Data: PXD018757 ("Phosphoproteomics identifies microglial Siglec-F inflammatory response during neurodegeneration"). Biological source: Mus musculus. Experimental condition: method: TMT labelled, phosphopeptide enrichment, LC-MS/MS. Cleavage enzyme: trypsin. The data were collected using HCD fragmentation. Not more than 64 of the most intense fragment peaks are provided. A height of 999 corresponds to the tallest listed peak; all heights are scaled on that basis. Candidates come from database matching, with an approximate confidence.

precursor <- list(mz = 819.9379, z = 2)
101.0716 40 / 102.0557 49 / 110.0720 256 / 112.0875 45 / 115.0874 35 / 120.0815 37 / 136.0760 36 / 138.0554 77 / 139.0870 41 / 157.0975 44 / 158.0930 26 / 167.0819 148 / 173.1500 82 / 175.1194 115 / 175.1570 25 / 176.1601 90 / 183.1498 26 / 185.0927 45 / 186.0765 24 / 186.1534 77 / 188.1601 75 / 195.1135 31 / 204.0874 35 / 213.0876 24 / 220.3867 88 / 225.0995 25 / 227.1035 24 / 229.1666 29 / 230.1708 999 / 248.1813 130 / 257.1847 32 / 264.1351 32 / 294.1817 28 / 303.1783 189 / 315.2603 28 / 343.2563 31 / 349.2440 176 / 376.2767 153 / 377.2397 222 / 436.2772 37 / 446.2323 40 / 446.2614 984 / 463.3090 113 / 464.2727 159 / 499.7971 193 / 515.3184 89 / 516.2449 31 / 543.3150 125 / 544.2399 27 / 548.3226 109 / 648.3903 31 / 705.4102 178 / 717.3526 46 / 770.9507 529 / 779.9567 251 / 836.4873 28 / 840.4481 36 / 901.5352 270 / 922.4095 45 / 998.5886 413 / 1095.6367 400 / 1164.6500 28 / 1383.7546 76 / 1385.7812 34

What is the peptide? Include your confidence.
- (+229.16)-FS(+79.97)PPPVGGQSK(+229.16) (confidence 99%)

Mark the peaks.
101.07 imm(Q); 120.08 imm(F); 157.10 internal-VG; 195.11 internal-PP; 230.17 whole tag; 294.18 internal-PPV; 349.24 a1; 376.28 y1; 377.24 b1; 446.26 b2-H3PO4; 463.31 y2; 499.80 y8++; 516.24 a2; 543.32 b3-H3PO4; 544.24 b2; 548.32 y9++; 648.39 y4; 705.41 y5; 770.95 prec-H3PO4++; 836.49 b6-H3PO4; 901.54 y7; 998.59 y8; 1095.64 y9

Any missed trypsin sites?
Missed sites: 0.